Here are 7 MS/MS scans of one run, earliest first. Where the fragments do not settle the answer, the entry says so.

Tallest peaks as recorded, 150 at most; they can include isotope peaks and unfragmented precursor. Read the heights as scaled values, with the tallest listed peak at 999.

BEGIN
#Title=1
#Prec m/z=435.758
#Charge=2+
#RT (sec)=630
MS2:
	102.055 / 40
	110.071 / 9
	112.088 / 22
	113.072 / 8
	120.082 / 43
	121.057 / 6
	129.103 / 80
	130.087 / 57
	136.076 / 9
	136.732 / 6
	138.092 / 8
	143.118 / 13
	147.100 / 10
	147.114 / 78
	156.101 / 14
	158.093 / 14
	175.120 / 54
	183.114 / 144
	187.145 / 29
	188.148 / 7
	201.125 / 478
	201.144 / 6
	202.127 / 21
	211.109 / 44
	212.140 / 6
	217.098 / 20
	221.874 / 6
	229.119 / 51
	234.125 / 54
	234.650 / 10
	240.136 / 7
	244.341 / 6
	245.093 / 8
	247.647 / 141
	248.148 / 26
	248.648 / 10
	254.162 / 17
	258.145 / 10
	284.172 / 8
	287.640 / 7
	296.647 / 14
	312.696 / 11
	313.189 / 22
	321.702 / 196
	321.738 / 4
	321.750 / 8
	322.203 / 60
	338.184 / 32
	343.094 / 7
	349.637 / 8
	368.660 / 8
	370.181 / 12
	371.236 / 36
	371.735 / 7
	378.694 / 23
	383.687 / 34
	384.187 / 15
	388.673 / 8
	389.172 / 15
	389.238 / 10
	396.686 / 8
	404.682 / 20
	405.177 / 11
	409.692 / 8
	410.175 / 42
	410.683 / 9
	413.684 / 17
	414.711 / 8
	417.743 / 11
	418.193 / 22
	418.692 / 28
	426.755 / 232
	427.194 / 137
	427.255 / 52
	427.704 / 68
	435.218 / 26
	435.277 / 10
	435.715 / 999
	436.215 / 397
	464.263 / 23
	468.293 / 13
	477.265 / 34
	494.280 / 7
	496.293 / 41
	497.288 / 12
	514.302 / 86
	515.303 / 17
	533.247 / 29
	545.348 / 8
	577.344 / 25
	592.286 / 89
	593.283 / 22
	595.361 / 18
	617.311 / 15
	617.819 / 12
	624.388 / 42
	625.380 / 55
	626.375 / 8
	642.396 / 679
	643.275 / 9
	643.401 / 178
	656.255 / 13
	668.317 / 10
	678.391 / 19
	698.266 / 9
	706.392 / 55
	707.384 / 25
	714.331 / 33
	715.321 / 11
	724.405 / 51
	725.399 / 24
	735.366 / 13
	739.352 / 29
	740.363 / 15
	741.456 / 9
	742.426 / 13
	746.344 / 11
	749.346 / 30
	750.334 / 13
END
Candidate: EVPRLEK [99%]
Mods: none | Chemical formula: C38H67N11O12 | Matched intensity: 44% | Backbone bonds with an ion: 6 of 6
Fragment assignments:
147.114,y1
389.238,y3
545.348,y4
642.396,y5
321.702,y5^2
741.456,y6
371.236,y6^2
229.119,b2
595.361,b5
724.405,b6
129.103,y1-H2O
130.087,y1-NH3
258.145,y2-H2O
624.388,y5-H2O
312.696,y5-H2O^2
313.189,y5-NH3^2
211.109,b2-H2O
464.263,b4-H2O
577.344,b5-H2O
706.392,b6-H2O
707.384,b6-NH3
102.055,a1
201.125,a2
426.755,precursor-H2O^2
254.162,internal-PR
496.293,internal-PRLE
112.088,imm(R-NH3)
202.127,a2 iso1
322.203,y5^2 iso1
371.735,y6^2 iso1
427.255,precursor-H2O^2 iso1
643.401,y5 iso1

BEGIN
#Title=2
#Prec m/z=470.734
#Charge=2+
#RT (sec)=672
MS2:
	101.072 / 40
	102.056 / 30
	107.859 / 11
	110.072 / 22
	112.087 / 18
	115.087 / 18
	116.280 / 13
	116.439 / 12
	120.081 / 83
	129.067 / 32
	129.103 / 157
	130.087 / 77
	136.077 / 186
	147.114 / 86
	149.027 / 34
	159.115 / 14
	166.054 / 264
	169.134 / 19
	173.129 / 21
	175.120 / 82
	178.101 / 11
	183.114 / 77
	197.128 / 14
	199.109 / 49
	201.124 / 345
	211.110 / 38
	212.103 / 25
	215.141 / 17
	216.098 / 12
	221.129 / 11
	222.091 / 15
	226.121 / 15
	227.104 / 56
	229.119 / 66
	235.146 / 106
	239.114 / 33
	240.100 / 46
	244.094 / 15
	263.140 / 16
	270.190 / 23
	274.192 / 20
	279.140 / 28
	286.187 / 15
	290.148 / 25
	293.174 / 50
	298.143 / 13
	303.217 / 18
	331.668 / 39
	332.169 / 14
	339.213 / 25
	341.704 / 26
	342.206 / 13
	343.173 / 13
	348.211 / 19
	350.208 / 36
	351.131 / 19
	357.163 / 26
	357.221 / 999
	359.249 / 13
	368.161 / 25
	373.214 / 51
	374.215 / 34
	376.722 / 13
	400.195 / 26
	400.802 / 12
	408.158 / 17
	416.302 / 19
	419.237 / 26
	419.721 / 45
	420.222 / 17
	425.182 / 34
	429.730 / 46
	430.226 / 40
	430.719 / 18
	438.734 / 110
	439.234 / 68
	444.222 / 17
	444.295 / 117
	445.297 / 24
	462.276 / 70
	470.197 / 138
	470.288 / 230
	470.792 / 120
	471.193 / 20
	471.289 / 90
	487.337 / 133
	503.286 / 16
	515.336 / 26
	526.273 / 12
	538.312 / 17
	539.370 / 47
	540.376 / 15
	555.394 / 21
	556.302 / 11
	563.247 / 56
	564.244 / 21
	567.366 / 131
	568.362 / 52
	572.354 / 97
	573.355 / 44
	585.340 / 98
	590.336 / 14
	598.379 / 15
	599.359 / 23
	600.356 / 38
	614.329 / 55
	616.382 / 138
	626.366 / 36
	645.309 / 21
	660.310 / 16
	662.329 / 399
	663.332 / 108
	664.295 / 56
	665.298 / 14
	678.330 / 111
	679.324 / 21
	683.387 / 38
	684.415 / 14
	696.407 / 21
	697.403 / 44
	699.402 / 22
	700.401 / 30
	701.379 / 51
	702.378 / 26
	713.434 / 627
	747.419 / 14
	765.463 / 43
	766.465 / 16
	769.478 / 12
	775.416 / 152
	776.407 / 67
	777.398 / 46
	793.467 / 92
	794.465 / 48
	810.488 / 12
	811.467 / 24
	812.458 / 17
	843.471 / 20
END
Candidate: YVRQDLM[Oxidation] [95%]
Mods: oxidation on M7 | Chemical formula: C40H65N11O13S | Matched intensity: 23% | Backbone bonds with an ion: 5 of 6
Fragment assignments:
166.054,y1
279.140,y2
678.330,y5
777.398,y6
263.140,b2
419.237,b3
662.329,b5
331.668,b5^2
775.416,b6
102.056,y1-CH4SO
215.141,y2-CH4SO
614.329,y5-CH4SO
660.310,y5-H2O
645.309,b5-NH3
235.146,a2
747.419,a6
438.734,precursor-CH4SO^2
400.195,internal-RQD
101.072,imm(Q)
112.087,imm(R-NH3)
136.077,imm(Y)
332.169,b5^2 iso1
439.234,precursor-CH4SO^2 iso1
663.332,b5 iso1

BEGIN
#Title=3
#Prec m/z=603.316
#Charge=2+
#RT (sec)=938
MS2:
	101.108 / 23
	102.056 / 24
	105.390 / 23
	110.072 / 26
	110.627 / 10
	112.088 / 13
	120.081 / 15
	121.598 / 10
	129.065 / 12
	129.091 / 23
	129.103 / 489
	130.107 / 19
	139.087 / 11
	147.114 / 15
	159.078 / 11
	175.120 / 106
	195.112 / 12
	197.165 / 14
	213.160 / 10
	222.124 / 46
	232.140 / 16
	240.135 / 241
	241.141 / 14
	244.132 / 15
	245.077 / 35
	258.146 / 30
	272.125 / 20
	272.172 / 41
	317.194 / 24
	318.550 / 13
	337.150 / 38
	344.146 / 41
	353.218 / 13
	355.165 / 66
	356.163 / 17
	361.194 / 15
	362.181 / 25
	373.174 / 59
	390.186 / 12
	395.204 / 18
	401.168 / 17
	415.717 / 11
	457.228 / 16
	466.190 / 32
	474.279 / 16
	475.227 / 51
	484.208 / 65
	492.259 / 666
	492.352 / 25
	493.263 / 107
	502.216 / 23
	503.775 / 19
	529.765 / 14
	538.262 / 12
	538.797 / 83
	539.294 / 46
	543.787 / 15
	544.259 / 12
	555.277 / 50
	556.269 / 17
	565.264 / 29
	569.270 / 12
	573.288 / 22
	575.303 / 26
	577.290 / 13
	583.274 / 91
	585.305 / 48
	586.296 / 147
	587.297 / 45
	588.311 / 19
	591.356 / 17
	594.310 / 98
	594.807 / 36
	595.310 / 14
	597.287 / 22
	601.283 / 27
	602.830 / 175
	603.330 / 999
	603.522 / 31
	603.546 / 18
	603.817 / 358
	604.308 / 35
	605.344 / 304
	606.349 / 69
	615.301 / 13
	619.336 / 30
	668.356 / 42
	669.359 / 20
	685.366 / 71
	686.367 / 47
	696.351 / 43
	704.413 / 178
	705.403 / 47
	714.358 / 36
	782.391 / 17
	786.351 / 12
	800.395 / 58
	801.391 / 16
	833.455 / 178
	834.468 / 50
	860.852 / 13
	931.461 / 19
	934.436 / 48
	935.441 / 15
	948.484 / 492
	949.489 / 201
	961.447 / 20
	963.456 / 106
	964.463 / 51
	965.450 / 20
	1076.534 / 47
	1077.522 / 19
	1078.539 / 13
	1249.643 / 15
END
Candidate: EKDEVIPYGR [99%]
Mods: none | Chemical formula: C53H84N14O18 | Matched intensity: 46% | Backbone bonds with an ion: 9 of 9
Fragment assignments:
175.120,y1
232.140,y2
395.204,y3
492.259,y4
605.344,y5
704.413,y6
833.455,y7
948.484,y8
538.797,y9^2
258.146,b2
373.174,b3
502.216,b4
601.283,b5
475.227,y4-NH3
588.311,y5-NH3
931.461,y8-NH3
240.135,b2-H2O
355.165,b3-H2O
484.208,b4-H2O
583.274,b5-H2O
102.056,a1
573.288,a5
594.310,precursor-H2O^2
213.160,internal-VI
244.132,internal-KD
245.077,internal-DE
344.146,internal-DEV
101.108,imm(K)
112.088,imm(R-NH3)
241.141,b2-H2O iso1
493.263,y4 iso1
539.294,y9^2 iso1
594.807,precursor-H2O^2 iso1
595.310,precursor-H2O^2 iso2
606.349,y5 iso1
949.489,y8 iso1

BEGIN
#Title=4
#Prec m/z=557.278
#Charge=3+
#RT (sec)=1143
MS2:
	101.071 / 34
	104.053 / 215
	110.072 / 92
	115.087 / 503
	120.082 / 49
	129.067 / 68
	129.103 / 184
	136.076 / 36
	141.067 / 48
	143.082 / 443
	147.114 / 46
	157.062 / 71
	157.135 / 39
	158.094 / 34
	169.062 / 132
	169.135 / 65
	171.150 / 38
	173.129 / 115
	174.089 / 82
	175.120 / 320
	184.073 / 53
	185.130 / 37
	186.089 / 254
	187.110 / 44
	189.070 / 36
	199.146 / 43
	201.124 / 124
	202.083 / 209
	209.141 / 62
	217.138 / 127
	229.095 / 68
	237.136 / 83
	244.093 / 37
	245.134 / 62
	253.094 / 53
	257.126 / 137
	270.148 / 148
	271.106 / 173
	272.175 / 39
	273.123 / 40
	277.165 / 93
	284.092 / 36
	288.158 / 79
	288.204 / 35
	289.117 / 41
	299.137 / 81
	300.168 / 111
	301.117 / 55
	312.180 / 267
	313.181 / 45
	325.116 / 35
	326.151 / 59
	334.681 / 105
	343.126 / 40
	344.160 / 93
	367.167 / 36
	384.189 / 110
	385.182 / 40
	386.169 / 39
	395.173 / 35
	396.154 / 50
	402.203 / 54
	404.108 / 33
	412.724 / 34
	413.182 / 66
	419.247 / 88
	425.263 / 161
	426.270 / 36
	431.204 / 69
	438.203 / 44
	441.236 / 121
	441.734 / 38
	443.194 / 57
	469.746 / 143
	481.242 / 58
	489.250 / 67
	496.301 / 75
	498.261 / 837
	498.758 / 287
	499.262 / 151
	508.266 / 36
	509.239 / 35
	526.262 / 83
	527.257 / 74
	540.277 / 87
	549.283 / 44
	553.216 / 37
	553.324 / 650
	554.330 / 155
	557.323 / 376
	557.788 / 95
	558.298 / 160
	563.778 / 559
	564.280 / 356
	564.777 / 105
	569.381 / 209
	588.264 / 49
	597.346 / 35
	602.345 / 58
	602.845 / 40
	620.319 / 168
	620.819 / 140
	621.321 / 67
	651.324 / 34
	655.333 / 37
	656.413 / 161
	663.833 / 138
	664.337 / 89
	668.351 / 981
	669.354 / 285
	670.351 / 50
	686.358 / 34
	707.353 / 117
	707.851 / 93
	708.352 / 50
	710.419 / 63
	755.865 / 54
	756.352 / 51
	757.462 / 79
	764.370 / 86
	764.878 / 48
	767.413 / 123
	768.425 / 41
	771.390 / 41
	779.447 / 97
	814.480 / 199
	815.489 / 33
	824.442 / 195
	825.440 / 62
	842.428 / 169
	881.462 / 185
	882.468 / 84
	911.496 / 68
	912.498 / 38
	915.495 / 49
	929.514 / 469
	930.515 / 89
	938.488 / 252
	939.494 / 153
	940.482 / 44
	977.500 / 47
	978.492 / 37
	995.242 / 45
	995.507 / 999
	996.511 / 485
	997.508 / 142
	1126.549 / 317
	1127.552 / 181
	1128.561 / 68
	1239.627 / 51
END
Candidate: AANSSLMGGGGVDGAIHR [99%]
Mods: none | Chemical formula: C67H112N24O24S | Matched intensity: 73% | Backbone bonds with an ion: 16 of 17
Fragment assignments:
175.120,y1
312.180,y2
425.263,y3
496.301,y4
553.324,y5
277.165,y5^2
668.351,y6
334.681,y6^2
767.413,y7
824.442,y8
412.724,y8^2
881.462,y9
441.236,y9^2
938.488,y10
469.746,y10^2
995.507,y11
498.261,y11^2
1126.549,y12
563.778,y12^2
1239.627,y13
620.319,y13^2
663.833,y14^2
707.353,y15^2
764.370,y16^2
143.082,b2
257.126,b3
344.160,b4
158.094,y1-NH3
651.324,y6-NH3
977.500,y11-H2O
489.250,y11-H2O^2
755.865,y16-NH3^2
326.151,b4-H2O
413.182,b5-H2O
526.262,b6-H2O
115.087,a2
101.071,internal-GA-CO
129.067,internal-GA
157.135,internal-AI-CO
173.129,internal-SL-CO
174.089,internal-NS-CO
184.073,internal-NS-H2O
185.130,internal-AI
186.089,internal-AN
189.070,internal-MG
201.124,internal-SL
202.083,internal-NS
217.138,internal-LM-CO
229.095,internal-GGGG
244.093,internal-DGA
245.134,internal-LM
270.148,internal-SSL-H2O
271.106,internal-NSS-H2O
273.123,internal-ANS
288.158,internal-SSL
289.117,internal-NSS
402.203,internal-NSSL
104.053,imm(M)
110.072,imm(H)
313.181,y2 iso1
426.270,y3 iso1
441.734,y9^2 iso1
498.758,y11^2 iso1
499.262,y11^2 iso2
554.330,y5 iso1
564.280,y12^2 iso1
564.777,y12^2 iso2
620.819,y13^2 iso1
621.321,y13^2 iso2
664.337,y14^2 iso1
669.354,y6 iso1
670.351,y6 iso2
707.851,y15^2 iso1
708.352,y15^2 iso2
764.878,y16^2 iso1
825.440,y8 iso1
882.468,y9 iso1
939.494,y10 iso1
996.511,y11 iso1
997.508,y11 iso2
1127.552,y12 iso1
1128.561,y12 iso2

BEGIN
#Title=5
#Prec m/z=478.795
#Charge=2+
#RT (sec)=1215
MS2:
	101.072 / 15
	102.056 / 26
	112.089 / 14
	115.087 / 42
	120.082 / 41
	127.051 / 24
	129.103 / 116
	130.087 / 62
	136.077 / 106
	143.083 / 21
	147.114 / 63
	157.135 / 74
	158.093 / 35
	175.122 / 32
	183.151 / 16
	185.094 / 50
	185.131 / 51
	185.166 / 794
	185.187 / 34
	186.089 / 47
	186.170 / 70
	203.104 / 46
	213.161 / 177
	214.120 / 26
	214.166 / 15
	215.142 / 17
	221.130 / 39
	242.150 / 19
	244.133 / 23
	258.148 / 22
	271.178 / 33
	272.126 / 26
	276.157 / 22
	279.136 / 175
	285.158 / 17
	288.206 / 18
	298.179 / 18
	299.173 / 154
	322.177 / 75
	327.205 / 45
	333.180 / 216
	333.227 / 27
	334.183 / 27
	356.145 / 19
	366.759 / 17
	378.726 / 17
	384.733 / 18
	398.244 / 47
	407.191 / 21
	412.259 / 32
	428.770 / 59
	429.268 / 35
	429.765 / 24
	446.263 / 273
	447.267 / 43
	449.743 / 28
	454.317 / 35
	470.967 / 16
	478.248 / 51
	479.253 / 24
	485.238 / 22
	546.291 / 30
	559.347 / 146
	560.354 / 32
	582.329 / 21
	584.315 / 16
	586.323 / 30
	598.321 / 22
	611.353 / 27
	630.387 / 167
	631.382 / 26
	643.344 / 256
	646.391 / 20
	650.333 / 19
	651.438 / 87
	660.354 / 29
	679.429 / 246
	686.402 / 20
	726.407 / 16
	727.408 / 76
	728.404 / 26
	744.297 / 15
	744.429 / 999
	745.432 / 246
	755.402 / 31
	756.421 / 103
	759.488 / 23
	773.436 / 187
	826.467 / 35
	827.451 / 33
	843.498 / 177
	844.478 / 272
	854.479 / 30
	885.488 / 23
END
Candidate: LVNAIIGEK [99%]
Mods: none | Chemical formula: C43H77N11O13 | Matched intensity: 60% | Backbone bonds with an ion: 8 of 8
Fragment assignments:
147.114,y1
276.157,y2
333.180,y3
446.263,y4
559.347,y5
630.387,y6
744.429,y7
843.498,y8
213.161,b2
327.205,b3
398.244,b4
129.103,y1-H2O
130.087,y1-NH3
258.148,y2-H2O
727.408,y7-NH3
826.467,y8-NH3
185.166,a2
157.135,internal-AI-CO
158.093,internal-NA-CO
185.131,internal-AI
186.089,internal-NA
214.120,internal-VN
285.158,internal-VNA
299.173,internal-NAI
412.259,internal-NAII
102.056,imm(E)
186.170,a2 iso1
214.166,b2 iso1
334.183,y3 iso1
447.267,y4 iso1
560.354,y5 iso1
745.432,y7 iso1

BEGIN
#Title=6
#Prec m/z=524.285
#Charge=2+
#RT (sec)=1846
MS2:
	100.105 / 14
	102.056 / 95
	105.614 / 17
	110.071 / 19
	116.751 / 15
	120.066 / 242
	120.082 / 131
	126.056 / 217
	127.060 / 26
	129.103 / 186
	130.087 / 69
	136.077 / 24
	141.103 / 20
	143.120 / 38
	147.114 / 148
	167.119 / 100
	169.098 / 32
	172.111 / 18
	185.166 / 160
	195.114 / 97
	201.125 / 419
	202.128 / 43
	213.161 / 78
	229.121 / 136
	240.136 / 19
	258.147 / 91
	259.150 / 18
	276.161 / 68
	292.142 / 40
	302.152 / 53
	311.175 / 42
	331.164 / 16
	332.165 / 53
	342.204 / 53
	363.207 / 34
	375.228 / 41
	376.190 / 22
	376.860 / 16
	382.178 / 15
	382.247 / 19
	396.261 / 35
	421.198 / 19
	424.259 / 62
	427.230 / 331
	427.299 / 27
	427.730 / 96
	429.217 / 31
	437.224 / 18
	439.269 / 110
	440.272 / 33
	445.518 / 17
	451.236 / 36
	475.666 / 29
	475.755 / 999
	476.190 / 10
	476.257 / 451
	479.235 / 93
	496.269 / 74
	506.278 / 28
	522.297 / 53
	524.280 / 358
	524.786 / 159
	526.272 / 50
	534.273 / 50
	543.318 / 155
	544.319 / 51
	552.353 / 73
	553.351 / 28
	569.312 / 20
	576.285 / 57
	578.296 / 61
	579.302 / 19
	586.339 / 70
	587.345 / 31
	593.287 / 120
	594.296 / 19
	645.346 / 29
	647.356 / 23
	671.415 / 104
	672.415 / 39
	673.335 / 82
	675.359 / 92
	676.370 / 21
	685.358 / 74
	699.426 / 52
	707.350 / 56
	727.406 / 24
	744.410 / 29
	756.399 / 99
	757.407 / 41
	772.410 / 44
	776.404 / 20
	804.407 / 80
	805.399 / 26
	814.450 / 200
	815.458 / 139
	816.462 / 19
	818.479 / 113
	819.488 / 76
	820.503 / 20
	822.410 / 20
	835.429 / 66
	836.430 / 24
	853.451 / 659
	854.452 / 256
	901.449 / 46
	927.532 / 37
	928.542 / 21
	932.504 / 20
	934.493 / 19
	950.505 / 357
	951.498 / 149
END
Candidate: PPPAYFVEK [99%]
Mods: none | Chemical formula: C52H74N10O13 | Matched intensity: 64% | Backbone bonds with an ion: 8 of 8
Fragment assignments:
147.114,y1
276.161,y2
375.228,y3
522.297,y4
685.358,y5
756.399,y6
853.451,y7
427.230,y7^2
950.505,y8
475.755,y8^2
195.114,b2
363.207,b4
526.272,b5
673.335,b6
772.410,b7
901.449,b8
129.103,y1-H2O
130.087,y1-NH3
258.147,y2-H2O
932.504,y8-H2O
167.119,a2
645.346,a6
744.410,a7
524.280,precursor^2
141.103,internal-PA-CO
169.098,internal-PA
201.125,internal-VE-CO
229.121,internal-VE
332.165,internal-PAY
376.190,internal-FVE
382.178,internal-AYF
429.217,internal-PPAY
479.235,internal-PAYF
576.285,internal-PPAYF
675.359,internal-PPAYFV
707.350,internal-PAYFVE
102.056,imm(E)
120.082,imm(F)
136.077,imm(Y)
202.128,internal-VE-CO iso1
259.150,y2-H2O iso1
427.730,y7^2 iso1
476.257,y8^2 iso1
524.786,precursor^2 iso1
757.407,y6 iso1
854.452,y7 iso1

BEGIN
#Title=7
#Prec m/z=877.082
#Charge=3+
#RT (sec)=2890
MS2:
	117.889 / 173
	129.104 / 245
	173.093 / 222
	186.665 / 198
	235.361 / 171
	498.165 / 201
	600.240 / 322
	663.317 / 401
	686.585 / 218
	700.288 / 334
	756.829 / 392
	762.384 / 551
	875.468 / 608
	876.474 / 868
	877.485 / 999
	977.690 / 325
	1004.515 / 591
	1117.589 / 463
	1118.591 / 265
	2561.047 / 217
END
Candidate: YMNKADM[Oxidation]VDDAELLELVEMEVR [55%]; YM[Oxidation]NKADMVDDAELLELVEMEVR [30%]
The doubt is over which residue is modified.
Fragment assignments (best match):
663.317,y5
762.384,y6
875.468,y7
1004.515,y8
1117.589,y9
600.240,b10^2
700.288,b12^2
756.829,b13^2
1118.591,y9 iso1

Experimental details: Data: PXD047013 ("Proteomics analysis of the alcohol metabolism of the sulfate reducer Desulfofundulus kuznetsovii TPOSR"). Sample species: Desulfofundulus sp. TPOSR. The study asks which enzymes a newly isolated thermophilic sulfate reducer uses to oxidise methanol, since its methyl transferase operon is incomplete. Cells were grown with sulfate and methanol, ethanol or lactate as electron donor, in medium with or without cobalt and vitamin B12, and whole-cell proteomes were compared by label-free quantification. Experimental condition: strain: TPOSR (DSM 110707); genome: GCF_011393055.1; material: cells; treatment: methanol (20 mM) as electron donor; time: mid-exponential phase. Cleavage enzyme: trypsin. The instrument in this experiment was Orbitrap Exploris 480; ions were fragmented by HCD.